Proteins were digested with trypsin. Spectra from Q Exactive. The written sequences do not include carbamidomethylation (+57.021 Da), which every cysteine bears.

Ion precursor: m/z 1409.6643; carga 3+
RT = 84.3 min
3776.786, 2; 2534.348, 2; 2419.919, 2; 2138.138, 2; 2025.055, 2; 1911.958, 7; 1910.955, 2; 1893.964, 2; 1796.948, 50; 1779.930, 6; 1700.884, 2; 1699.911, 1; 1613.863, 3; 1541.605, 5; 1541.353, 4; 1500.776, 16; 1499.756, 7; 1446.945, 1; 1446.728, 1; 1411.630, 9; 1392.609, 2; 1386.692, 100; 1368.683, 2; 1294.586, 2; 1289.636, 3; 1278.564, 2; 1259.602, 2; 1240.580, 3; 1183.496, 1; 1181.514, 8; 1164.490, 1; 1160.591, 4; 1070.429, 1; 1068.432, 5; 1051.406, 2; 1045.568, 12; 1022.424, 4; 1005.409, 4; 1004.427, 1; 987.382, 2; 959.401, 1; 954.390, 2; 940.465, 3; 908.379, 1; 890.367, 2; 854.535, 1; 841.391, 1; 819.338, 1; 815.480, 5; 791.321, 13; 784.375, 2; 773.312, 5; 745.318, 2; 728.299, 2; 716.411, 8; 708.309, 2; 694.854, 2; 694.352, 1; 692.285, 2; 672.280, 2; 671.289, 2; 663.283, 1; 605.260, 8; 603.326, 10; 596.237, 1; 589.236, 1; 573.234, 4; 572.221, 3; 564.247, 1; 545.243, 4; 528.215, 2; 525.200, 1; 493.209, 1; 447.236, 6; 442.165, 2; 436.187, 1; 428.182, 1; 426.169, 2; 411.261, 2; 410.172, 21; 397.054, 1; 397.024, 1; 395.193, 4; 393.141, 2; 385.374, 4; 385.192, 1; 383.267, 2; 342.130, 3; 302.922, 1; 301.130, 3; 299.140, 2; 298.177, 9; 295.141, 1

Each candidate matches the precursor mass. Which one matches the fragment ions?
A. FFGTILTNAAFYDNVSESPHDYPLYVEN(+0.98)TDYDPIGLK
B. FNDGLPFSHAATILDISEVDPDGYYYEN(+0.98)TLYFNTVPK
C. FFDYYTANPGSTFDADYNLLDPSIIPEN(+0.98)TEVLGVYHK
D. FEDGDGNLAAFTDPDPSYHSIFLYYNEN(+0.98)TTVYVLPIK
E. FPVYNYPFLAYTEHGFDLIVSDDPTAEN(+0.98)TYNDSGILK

Answer: C (FFDYYTANPGSTFDADYNLLDPSIIPEN(+0.98)TEVLGVYHK). Matched ions (b and y): 1 for A, 0 for B, 19 for C, 0 for D and 1 for E.

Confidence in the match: very strong
Matched peaks: 295.141 is b2 | 298.177 is int. PSI | 301.130 is int. YH | 342.130 is int. PEN(+0.98) | 393.141 is int. DYN | 410.172 is b3 | 411.261 is int. PSII | 426.169 is int. FDY | 428.182 is int. YYT | 447.236 is y3 | 545.243 is a4 | 572.221 is int. PEN(+0.98)TE | 573.234 is b4 | 603.326 is y5 | 605.260 is int. PGSTFD | 671.289 is int. PEN(+0.98)TEV | 716.411 is y6 | 815.480 is y7 | 819.338 is b6-H2O | 890.367 is b7-H2O | 908.379 is b7 | 1004.427 is b8-H2O | 1005.409 is b8-NH3 | 1022.424 is b8 | 1045.568 is y9 | 1160.591 is y10 | 1289.636 is y11 | 1368.683 is y12-H2O | 1386.692 is y12 | 1499.756 is y13 | 1699.911 is y15 | 1779.930 is y16-NH3 | 1796.948 is y16 | 1893.964 is y17-H2O | 1911.958 is y17 | 2025.055 is y18 | 2138.138 is y19